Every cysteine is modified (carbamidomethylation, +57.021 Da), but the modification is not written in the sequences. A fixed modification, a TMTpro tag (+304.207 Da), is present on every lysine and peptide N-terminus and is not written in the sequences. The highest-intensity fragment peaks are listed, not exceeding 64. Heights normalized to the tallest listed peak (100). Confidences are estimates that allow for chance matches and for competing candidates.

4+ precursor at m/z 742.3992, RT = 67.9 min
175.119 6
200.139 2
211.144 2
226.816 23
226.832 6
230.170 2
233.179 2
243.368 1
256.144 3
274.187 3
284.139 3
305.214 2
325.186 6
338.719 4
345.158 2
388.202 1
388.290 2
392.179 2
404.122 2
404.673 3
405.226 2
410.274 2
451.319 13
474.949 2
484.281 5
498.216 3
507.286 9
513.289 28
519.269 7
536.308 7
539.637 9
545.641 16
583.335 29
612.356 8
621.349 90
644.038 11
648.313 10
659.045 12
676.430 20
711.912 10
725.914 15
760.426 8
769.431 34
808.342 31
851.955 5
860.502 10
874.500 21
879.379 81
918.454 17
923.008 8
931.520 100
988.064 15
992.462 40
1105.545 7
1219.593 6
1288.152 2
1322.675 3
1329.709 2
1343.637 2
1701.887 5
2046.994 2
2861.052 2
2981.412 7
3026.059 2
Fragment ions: 175.119 (y1), 211.144 (int(PL)), 274.187 (y2), 305.214 (whole tag), 325.186 (int(PLN)), 345.158 (int(IAC)), 388.202 (y3-NH3), 404.122 (int(CEN)), 404.673 (y6++), 405.226 (y3), 484.281 (b7+++), 513.289 (b8+++), 519.269 (y4), 545.641 (b9+++), 583.335 (b10+++), 621.349 (b11+++), 648.313 (y5), 659.045 (b12+++), 725.914 (b7++), 760.426 (b8-H2O++), 769.431 (b8++), 808.342 (y6), 874.500 (b10++), 879.379 (y7), 923.008 (b11-NH3++), 931.520 (b11++), 988.064 (b12++), 992.462 (y8), 1105.545 (y9), 1219.593 (y10)
Peptide: RKEQGNESPLNIIACENMVR - very strong, 99%
Mass error: -1.5 ppm | Bond coverage: 13 of 19 | Precursor neutral mass: 2965.568 Da

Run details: Enzyme used for proteolysis: trypsin. The mass spectrometer used for acquisition was Orbitrap Fusion Lumos.